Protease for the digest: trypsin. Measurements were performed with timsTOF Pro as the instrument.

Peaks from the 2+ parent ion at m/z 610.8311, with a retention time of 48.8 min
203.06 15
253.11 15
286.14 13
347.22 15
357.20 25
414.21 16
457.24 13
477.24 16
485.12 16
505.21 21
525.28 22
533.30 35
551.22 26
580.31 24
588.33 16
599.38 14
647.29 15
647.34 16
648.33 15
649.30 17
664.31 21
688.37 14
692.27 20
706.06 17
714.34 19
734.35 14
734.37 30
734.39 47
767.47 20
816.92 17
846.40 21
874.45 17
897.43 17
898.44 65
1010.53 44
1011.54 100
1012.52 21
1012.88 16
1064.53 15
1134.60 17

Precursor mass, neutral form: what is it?
Evaluating 2 × (m/z − 1.00728) gives 1219.648 Da.

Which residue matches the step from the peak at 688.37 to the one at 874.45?
A gap of 186.08 fits tryptophan (W), residue mass 186.08.

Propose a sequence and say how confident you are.
PILYSNWLSK [almost certain]

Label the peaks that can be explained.
y4	533.30
y5	647.34
y6	734.39
y8	1010.53
b6	688.37
b7	874.45

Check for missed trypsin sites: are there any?
None.